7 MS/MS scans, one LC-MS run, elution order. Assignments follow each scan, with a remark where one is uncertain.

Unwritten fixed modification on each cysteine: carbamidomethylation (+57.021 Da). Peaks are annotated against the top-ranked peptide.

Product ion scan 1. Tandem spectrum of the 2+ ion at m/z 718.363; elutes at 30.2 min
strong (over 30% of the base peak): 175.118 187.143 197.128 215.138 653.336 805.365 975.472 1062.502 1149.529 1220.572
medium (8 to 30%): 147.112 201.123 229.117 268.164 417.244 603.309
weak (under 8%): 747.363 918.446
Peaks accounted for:
805.365 y7+
975.472 y9+
1220.572 y12+
1062.502 y10+
197.128 b2-H2O+
175.118 y1+
1149.529 y11+
215.138 b2+
187.143 a2+
603.309 y5+
268.164 b3-H2O+
229.117 internal-DI
201.123 internal-LS
417.244 y3+
918.446 y8+
Rank 1: ITASSGLSDADIER via the M+1 peak
Match probability: 99%
Other contenders: n/a

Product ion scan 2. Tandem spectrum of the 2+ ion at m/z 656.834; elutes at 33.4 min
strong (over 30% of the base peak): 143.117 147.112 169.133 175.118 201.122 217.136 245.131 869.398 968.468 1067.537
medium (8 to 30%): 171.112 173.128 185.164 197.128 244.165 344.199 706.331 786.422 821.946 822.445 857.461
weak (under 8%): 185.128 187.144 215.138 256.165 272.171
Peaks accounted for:
245.131 b2+
217.136 a2+
869.398 y8+
147.112 y1+
968.468 y9+
1067.537 y10+
344.199 b3+
706.331 y7+
Rank 1: LMVVYAQGTSDK via the M+1 peak
Match probability: 90%
Other contenders: n/a

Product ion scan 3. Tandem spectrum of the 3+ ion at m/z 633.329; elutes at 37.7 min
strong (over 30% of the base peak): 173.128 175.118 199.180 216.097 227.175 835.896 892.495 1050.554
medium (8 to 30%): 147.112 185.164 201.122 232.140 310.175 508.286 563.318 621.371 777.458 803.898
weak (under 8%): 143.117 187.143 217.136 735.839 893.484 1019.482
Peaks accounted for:
199.180 a2+
835.896 y15++
227.175 b2+
563.318 y5+
803.898 y15-CH4SO++
147.112 y1+
310.175 y2+
735.839 y13++
Rank 1: ILSIDTSEAEKM[Oxidation]PGVYK via the M+1 peak
Match probability: 90%
Other contenders: n/a

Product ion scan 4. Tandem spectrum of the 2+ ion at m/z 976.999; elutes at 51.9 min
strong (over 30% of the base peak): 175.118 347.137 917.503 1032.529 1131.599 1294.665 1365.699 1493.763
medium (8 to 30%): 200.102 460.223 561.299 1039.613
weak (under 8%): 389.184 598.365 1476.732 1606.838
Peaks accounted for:
1032.529 y10+
347.137 b3+
1131.599 y11+
1294.665 y12+
1365.699 y13+
917.503 y9+
175.118 y1+
1493.763 y14+
200.102 b2+
460.223 b4+
561.299 y5+
389.184 internal-QM[Oxidation]I
1606.838 y15+
1476.732 y14-NH3+
Rank 1: AQM[Oxidation]IQAYVN[Deamidated]TAALGSIER
Match probability: 99%
Other contenders: n/a

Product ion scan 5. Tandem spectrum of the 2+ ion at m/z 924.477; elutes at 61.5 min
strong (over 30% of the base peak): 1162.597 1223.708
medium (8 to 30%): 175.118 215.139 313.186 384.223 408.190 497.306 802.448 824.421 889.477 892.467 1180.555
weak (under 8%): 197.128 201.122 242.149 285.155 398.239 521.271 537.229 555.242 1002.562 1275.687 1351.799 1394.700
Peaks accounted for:
1162.597 y10+
802.448 y7+
889.477 y8+
408.190 y3+
215.139 a2+
1002.562 y9+
521.271 y4+
1275.687 y11+
555.242 b5-NH3+
Rank 1: ELNNTLCLSPALICTK via the M+1 peak
Match probability: 85%
Other contenders: n/a

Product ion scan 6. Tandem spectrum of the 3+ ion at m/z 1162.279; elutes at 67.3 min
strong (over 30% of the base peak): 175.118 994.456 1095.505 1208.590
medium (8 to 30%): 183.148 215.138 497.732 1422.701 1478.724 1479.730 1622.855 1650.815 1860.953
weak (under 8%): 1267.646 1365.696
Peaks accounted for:
994.456 y8+
1095.505 y9+
1208.590 y10+
175.118 y1+
1479.730 y14+ 13C
1622.855 b16+
1478.724 y14+
497.732 y8++
1860.953 y18+
215.138 internal-IT
1650.815 y16+
1267.646 b13+
Rank 1: VVQ[Deamidated]KEGPDTVGGVILEPITAGGGVITPPEGYFER via the M+2 peak
Match probability: 60%
Other contenders: n/a

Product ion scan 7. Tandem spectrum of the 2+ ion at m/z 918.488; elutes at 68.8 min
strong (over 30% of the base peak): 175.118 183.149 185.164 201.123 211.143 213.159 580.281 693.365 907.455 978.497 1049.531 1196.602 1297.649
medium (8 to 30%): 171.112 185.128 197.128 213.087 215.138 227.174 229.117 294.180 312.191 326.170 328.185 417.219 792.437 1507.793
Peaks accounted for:
1049.531 y10+
1196.602 y11+
1297.649 y12+
175.118 y1+
978.497 y9+
183.149 internal-PL-CO
211.143 internal-PL
185.164 a2+
201.123 internal-LD-CO
213.159 b2+
907.455 y8+
580.281 y5+
693.365 y6+
792.437 y7+
294.180 internal-PLT-H2O
326.170 internal-LDP
215.138 internal-LT
1507.793 y14+
229.117 internal-LD
417.219 y4+
312.191 internal-PLT
328.185 b3+
197.128 internal-LT-H2O
213.087 internal-DP
Rank 1: VLDPLTFAADVIYGQGR via the M+1 peak
Match probability: 99%
Other contenders: n/a

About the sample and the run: Digested with trypsin. The experiment used Q Exactive HF as its mass spectrometer.